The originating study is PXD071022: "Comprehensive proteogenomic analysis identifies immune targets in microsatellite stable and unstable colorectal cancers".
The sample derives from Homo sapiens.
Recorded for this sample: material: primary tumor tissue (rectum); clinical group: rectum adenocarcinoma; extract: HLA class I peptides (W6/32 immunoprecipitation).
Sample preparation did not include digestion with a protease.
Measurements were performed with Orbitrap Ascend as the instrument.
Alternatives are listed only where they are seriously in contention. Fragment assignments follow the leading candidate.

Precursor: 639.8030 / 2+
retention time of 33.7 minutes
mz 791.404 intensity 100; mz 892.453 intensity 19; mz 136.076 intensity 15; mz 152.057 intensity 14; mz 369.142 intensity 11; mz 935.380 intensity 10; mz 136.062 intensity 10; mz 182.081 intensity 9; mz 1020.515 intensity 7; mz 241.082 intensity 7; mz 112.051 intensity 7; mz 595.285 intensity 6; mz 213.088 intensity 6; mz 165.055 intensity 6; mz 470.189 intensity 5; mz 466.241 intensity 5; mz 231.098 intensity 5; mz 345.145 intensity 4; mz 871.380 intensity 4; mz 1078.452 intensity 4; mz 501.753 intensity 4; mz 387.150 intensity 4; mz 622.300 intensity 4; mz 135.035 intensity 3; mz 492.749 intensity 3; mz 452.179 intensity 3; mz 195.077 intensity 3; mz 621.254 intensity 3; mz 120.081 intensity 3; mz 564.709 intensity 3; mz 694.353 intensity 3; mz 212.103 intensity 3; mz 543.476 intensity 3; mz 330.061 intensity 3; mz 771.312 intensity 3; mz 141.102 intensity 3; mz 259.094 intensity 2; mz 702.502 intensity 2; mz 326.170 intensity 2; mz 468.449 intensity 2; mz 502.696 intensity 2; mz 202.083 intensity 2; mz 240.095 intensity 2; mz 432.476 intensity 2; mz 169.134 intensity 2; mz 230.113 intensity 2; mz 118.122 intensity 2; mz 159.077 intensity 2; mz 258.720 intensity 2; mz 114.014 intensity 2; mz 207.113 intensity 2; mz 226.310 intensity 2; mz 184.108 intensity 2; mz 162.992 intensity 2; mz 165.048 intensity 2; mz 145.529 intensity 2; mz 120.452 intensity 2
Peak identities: 182.081: y1, 466.241: y3, 595.285: y4, 694.353: y5, 791.404: y6, 892.453: y7, 1020.515: y8, 259.094: b2, 387.150: b3, 501.753: y8-H2O^2, 241.082: b2-H2O, 369.142: b3-H2O, 470.189: b4-H2O, 231.098: a2, 212.103: int. QT-H2O, 230.113: int. QT, 326.170: int. PVE, 136.076: immonium Y
Top hit: EEQTPVERQY (secure, 99%)
Chemical formula: C54H83N15O21; Precursor error: +2.1 ppm; Share of listed intensity explained: 61%; Bonds covered: 7 of 9; Protein match: Cytoplasmic tyrosine-protein kinase BMX (BMX, P51813); Measured neutral mass: 1277.591 Da